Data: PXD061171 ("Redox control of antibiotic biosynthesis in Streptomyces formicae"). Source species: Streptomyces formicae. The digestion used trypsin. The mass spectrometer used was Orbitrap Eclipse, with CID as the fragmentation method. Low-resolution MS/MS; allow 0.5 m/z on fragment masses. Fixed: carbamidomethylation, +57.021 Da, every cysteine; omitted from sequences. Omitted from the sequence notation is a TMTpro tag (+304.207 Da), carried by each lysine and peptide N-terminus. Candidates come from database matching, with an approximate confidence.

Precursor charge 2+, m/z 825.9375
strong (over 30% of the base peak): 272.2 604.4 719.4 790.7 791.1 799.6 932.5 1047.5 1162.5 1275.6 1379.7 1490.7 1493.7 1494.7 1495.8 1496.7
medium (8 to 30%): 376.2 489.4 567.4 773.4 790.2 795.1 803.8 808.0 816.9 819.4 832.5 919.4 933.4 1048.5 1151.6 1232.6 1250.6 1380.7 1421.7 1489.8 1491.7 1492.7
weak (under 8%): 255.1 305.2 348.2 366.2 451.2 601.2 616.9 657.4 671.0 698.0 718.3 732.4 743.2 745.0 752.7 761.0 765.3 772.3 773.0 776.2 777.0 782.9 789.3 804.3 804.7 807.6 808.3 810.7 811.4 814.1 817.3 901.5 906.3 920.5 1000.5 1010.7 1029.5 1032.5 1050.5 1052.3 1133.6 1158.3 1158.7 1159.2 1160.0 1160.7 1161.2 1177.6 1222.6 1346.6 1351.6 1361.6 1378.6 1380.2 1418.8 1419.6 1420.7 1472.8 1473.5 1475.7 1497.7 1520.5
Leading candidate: AIDDISMTVEPR
Est. probability: 0.99
Not ruled out: n/a
Molecular formula: C64[13C]7H120N16[15N]2O24S; Bond coverage: 10 of 11; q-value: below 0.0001; Protein: Phosphate transport ATP-binding protein PstB (KY5_3812, A0A291QAK4); Protein's organism: Streptomyces formicae; Residues whose order the peaks leave open: P11-R12
Identified fragments:
mz,ion
255.1,y2-NH3
272.2,y2
348.2,a1
376.2,b1
489.4,b2
601.2,y5
604.4,b3
719.4,b4
732.4,y6
816.9,precursor-H2O(2+)
819.4,y7
832.5,b5
901.5,b6-H2O
919.4,b6
920.5,b6 isotope
932.5,y8
933.4,y8 isotope
1029.5,y9-H2O
1032.5,b7-H2O
1047.5,y9
1048.5,y9 isotope
1050.5,b7
1133.6,b8-H2O
1151.6,b8
1162.5,y10
1232.6,b9-H2O
1250.6,b9
1275.6,y11
1361.6,b10-H2O
1379.7,b10